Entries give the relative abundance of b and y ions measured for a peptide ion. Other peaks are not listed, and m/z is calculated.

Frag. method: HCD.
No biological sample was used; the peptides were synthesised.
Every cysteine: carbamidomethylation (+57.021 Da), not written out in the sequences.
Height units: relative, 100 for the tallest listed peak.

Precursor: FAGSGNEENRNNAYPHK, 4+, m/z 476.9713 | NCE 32
147.113 [18] = y1
191.116 [100] = y3++
219.113 [44] = b2
272.648 [1] = y4++
276.134 [8] = b3
284.172 [35] = y2
363.166 [4] = b4
381.224 [98] = y3
420.188 [5] = b5
534.231 [4] = b6
543.917 [2] = y14+++
544.288 [19] = y4
557.281 [37] = y9++
615.325 [9] = y5
621.802 [35] = y10++
645.777 [6] = b12++
663.273 [3] = b7
681.295 [1] = b13++
686.324 [28] = y11++
729.368 [2] = y6
743.345 [11] = y12++
771.856 [33] = y13++
815.372 [8] = y14++
843.411 [2] = y7
843.883 [8] = y15++

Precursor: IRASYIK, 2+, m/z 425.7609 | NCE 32
147.113 [43] = y1
260.197 [7] = y2
270.192 [3] = b2
296.166 [1] = b5++
341.230 [1] = b3
428.262 [14] = b4
581.329 [3] = y5
591.325 [100] = b5
704.409 [33] = b6
737.430 [1] = y6

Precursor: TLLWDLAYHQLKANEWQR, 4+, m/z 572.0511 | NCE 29
175.119 [5] = y1
215.139 [65] = b2
328.223 [7] = b3
437.230 [3] = y10+++
466.241 [4] = y7++
489.257 [6] = y3
491.585 [3] = y11+++
515.264 [6] = y12+++
522.783 [2] = y8++
552.958 [16] = y13+++
586.812 [4] = y9++
591.301 [26] = y14+++
629.329 [2] = b5
653.327 [59] = y15+++
655.342 [19] = y10++
691.022 [80] = y16+++
728.716 [4] = y17+++
732.342 [7] = y5
736.873 [27] = y11++
772.392 [40] = y12++
803.379 [11] = y6
828.934 [32] = y13++
886.447 [100] = y14++
931.474 [5] = y7
979.487 [19] = y15++
1044.558 [4] = y8
1172.617 [3] = y9